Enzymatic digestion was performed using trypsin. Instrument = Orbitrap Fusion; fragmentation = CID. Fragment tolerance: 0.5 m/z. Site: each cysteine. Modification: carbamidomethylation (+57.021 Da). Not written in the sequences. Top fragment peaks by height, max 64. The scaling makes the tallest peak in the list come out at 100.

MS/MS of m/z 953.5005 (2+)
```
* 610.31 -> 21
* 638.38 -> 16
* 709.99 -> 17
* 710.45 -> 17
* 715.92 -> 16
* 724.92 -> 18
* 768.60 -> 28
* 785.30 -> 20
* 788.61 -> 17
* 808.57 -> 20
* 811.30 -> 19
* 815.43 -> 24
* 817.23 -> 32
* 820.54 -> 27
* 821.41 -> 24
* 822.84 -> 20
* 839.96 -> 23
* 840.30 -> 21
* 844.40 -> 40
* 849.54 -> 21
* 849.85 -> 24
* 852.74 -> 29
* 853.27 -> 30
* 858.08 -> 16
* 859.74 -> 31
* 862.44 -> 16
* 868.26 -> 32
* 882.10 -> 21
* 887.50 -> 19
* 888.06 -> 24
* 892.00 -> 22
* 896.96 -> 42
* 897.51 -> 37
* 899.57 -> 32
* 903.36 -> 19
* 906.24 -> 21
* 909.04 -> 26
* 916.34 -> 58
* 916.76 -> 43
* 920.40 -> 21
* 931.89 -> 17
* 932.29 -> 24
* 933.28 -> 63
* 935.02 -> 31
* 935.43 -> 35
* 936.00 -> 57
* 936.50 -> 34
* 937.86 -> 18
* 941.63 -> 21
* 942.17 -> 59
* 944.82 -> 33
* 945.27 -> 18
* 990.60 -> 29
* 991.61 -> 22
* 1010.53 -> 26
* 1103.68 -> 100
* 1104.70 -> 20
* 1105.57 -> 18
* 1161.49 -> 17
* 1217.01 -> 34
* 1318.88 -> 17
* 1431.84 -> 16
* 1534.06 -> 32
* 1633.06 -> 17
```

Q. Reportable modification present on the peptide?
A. No reportable modification.

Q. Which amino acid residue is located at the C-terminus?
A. K = lysine.

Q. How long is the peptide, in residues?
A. Number of residues: 18.

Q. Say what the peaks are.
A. y7 = 820.54, y9 +GL = 990.60, y10 +L = 1103.68, y11 +I = 1217.01, y13(2+) +TT = 709.99, y14 +D = 1534.06, y15 +V = 1633.06, y15(2+) = 817.23, y16(2+) +A = 852.74, b9 = 916.76, precursor-H2O(2+) = 944.82, y9 M+1 = 991.61, y10 M+1 = 1104.70

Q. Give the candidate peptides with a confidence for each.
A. AMAVDTTILGLSKEEAEK, probability 99%

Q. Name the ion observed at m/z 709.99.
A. That peak, m/z 709.99, is y13(2+): the last 13 residues (TTILGLSKEEAEK), charge 2+.